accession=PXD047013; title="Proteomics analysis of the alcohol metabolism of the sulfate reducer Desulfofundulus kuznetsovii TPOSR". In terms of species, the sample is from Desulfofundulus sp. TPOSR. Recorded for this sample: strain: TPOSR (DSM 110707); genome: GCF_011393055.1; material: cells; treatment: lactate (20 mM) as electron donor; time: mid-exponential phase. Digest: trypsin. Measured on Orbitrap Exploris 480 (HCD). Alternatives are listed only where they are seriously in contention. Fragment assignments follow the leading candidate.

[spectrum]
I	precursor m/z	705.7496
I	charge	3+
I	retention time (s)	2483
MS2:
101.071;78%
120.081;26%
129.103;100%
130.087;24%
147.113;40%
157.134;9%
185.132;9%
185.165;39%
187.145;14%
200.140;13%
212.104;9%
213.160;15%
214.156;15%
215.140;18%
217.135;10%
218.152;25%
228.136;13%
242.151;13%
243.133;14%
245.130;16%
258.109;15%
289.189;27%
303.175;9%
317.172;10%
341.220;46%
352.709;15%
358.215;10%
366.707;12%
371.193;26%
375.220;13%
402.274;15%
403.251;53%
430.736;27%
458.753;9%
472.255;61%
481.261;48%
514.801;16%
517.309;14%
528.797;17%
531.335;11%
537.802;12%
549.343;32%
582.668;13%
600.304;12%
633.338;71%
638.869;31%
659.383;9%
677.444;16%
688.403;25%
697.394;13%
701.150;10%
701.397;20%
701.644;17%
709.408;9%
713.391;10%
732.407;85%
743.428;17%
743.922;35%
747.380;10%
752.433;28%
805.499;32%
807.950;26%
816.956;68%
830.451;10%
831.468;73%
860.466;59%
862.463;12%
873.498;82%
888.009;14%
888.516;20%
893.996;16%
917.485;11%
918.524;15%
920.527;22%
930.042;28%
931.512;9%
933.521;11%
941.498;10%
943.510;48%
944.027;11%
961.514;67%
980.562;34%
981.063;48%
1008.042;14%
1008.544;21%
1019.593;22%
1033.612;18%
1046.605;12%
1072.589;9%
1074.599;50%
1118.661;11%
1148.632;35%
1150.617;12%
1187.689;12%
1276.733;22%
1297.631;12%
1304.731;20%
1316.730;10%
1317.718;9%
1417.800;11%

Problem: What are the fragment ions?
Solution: 101.071: immonium Q, 120.081: immonium F, 129.103: y1-H2O, 130.087: y1-NH3, 147.113: y1, 185.165: a2, 213.160: b2, 341.220: b3, 709.408: y13^2+, 831.468: y15^2+, 888.009: y16^2+, 888.516: y16^2+ iso1, 1019.593: y9, 1118.661: y10, 1304.731: y12, 1417.800: y13

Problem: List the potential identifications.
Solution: VIQLPFLGEVTTTSLVNRK
Conf.: 0.99
Could also be: none

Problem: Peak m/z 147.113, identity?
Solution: The peak at m/z 147.113 comes from y1, that is, the last residue (K), charge 1+.

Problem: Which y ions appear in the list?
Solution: y1, y9, y10, y12, y13, y15 and y16.

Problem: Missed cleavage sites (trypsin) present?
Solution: It contains 1, located after R18.

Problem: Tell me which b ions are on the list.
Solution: b2 and b3.